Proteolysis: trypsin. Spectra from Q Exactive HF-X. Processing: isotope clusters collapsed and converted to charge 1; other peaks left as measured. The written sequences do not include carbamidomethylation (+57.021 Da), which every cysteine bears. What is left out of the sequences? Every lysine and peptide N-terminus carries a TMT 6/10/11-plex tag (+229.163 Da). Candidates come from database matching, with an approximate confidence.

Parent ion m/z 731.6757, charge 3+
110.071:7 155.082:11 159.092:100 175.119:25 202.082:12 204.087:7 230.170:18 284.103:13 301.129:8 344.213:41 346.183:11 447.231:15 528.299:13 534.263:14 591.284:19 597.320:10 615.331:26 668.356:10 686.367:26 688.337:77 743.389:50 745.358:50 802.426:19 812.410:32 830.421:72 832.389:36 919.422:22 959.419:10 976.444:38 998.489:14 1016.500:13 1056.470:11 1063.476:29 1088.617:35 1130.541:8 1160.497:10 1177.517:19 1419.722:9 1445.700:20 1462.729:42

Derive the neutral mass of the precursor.
The neutral mass is 2192.005 Da, from (m/z − 1.00728) × 3.

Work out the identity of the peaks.
y1: 175.119
y3: 346.183
y4: 447.231
y5: 534.263
y6: 591.284
y7: 688.337
y8: 745.358
y9: 832.389
y10: 919.422
y11: 976.444
y12: 1063.476
y13: 1177.517
b1: 344.213
b3: 528.299
b4: 615.331
b5: 686.367
b6: 743.389
b7: 830.421
b8: 1016.500
b9: 1130.541
y11-NH3: 959.419
y13-NH3: 1160.497
b4-H2O: 597.320
b5-H2O: 668.356
b7-H2O: 812.410
b8-H2O: 998.489
a7: 802.426
GP internal: 155.082
NS internal: 202.082
WN internal: 301.129
Imm-W: 159.092
cleaved tag: 230.170

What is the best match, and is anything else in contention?
NPSSAGSWNSGSSGPGSTGNR
Reliability: confident